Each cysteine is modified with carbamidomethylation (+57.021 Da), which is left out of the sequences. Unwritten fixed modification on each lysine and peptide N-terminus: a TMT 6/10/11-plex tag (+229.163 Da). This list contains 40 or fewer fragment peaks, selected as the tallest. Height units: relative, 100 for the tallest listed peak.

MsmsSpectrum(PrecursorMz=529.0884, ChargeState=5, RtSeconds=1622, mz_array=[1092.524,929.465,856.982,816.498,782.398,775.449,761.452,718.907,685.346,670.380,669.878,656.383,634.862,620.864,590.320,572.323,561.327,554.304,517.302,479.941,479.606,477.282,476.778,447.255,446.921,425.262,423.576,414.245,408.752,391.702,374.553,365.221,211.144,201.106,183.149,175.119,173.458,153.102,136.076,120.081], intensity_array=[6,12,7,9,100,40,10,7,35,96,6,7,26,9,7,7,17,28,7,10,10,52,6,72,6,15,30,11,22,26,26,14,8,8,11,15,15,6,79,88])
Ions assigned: imm(F) at 120.081; imm(Y) at 136.076; y1 at 175.119; int. PL-CO at 183.149; int. PL at 211.144; b6^3+ at 374.553; y6^2+ at 391.702; b3^2+ at 408.752; b7^3+ at 423.576; y3 at 425.262; b8^3+ at 447.255; b4^2+ at 477.282; b9^3+ at 479.606; b9^3+ 13C at 479.941; b10^3+ at 517.302; y4 at 554.304; b6^2+ at 561.327; b7^2+ at 634.862; b8^2+ at 670.380; y5 at 685.346; b9^2+ at 718.907; b10^2+ at 775.449; y6 at 782.398; b3 at 816.498; b11^2+ at 856.982; y7 at 929.465; y8 at 1092.524
Shortlist:
#1 NKDHPAFAPLYFPMELHR	99%
Modifications: only the fixed ones | Calculated monoisotopic mass: 2640.4041 Da | Error: +0.6 ppm | Matched intensity: 88% | Bond coverage: 13 of 17

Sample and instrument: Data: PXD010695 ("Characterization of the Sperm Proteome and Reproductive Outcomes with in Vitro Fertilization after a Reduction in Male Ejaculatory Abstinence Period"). The specimen is from Homo sapiens. Sample conditions: material: sperm from semen; clinical group: normal. Protease: trypsin. For these measurements the instrument was Orbitrap Fusion and fragmentation was done by HCD.